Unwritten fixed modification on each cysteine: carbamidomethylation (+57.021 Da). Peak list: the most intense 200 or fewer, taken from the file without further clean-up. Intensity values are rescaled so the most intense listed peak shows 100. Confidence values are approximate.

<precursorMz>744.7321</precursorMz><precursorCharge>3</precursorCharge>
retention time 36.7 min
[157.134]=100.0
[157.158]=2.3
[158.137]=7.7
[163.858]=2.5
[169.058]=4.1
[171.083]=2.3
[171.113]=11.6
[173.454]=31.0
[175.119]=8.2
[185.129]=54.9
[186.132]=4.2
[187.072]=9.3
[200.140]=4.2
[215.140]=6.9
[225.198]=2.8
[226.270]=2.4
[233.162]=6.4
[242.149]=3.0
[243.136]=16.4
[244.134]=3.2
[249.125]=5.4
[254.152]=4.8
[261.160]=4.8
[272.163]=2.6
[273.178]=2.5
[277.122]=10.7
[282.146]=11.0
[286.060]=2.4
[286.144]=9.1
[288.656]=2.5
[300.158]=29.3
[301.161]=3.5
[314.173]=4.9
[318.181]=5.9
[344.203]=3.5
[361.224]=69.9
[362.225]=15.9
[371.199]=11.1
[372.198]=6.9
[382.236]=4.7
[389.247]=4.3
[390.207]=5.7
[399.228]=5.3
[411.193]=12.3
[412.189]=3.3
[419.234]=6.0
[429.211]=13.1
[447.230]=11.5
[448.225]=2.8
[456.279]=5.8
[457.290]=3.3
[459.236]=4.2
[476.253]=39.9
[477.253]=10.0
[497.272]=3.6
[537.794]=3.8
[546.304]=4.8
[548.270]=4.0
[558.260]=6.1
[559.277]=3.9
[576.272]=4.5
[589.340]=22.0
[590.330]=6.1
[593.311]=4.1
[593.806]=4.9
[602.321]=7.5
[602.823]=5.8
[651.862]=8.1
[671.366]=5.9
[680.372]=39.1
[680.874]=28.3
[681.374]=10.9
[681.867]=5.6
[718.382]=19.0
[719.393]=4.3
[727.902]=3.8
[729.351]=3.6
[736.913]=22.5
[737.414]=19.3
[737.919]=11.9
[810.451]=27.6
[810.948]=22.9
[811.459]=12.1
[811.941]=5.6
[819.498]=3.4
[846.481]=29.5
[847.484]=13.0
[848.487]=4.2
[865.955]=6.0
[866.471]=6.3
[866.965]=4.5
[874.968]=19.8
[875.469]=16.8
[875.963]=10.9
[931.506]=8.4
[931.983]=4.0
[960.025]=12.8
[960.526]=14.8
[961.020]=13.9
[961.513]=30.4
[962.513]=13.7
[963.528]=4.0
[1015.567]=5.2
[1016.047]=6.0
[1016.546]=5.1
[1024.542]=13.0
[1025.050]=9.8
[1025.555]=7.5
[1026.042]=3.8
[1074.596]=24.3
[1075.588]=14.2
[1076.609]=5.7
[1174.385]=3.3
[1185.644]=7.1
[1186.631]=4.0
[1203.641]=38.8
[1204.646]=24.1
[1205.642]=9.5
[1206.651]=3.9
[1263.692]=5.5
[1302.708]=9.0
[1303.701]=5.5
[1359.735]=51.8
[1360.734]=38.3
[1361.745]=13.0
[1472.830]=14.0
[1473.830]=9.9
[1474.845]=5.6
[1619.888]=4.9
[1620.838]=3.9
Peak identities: y1 +R = 175.119 | y3 +SV = 361.224 | y4 +N(+0.98) = 476.253 | y5 +I = 589.340 | y6 +E = 718.382 | y7 +K = 846.481 | y8 +D = 961.513 | y9 +L = 1074.596 | y9++ = 537.794 | y10 +E = 1203.641 | y10++ = 602.321 | y11 +V = 1302.708 | y11++ = 651.862 | y12 +G = 1359.735 | y12++ = 680.372 | y13 +L = 1472.830 | y13++ = 736.913 | y14 +F = 1619.888 | y14++ = 810.451 | y15++ +E = 874.968 | y16++ +L = 931.506 | y17++ +G = 960.025 | y18++ +E = 1024.542 | b2 +AL = 185.129 | b3 +E = 314.173 | b4 +G = 371.199 | y3-NH3 = 344.203 | y10-H2O = 1185.644 | y10-NH3 = 1186.631 | y10-H2O++ = 593.311 | y10-NH3++ = 593.806 | y12-H2O++ = 671.366 | y13-H2O++ = 727.902 | y15-H2O++ = 865.955 | y18-NH3++ = 1016.047 | a2 = 157.134 | internal GL = 171.113 | internal EG = 187.072 | internal LE-CO = 215.140 | internal LE = 243.136 | internal DK = 244.134 | internal EF-CO = 249.125 | internal EF = 277.122 | internal LEG-H2O = 282.146 | internal GVE = 286.144 | internal LEG = 300.158 | internal LEF-H2O = 372.198 | internal LEF = 390.207 | internal LGVE = 399.228 | internal GLEF = 447.230 | a2 isotope = 158.137 | b2 isotope = 186.132 | internal LEG isotope = 301.161 | y3 isotope = 362.225 | y4 isotope = 477.253 | y10++ isotope = 602.823 | y12++ isotope = 680.874 | y12++ 2nd isotope = 681.374 | y13++ isotope = 737.414 | y13++ 2nd isotope = 737.919 | y14++ isotope = 810.948 | y7 isotope = 847.484 | y7 2nd isotope = 848.487 | y15++ isotope = 875.469 | y17++ isotope = 960.526 | y17++ 2nd isotope = 961.020 | y8 isotope = 962.513 | y18-NH3++ isotope = 1016.546 | y18++ isotope = 1025.050 | y18++ 2nd isotope = 1025.555 | y10 isotope = 1204.646 | y10 2nd isotope = 1205.642 | y10 3rd isotope = 1206.651 | y11 isotope = 1303.701 | y12 isotope = 1360.734 | y12 2nd isotope = 1361.745 | y13 isotope = 1473.830 | y13 2nd isotope = 1474.845
Peptide: ALEGLEFLGVELDKEIN(+0.98)SVR (secure)
Molecular formula: C99H162N24O34
Mass error: +2.7 ppm
Matched intensity: 81%
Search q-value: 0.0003

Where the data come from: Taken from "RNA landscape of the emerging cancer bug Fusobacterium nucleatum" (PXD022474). organism=Fusobacterium nucleatum subsp. nucleatum ATCC 23726. The study maps the RNA landscape of Fusobacterium nucleatum and tests the regulatory sRNA FoxI by proteomics. Total protein or outer membrane fractions were analysed from bacteria carrying an empty vector, a FoxI overexpression plasmid, or a plasmid expressing the mutant FoxI-3C, with a gel region of interest analysed. Conditions of this sample: strain: ATCC 23726. Protease for the digest: trypsin. The instrument in this experiment was Orbitrap Fusion; ions were fragmented by HCD.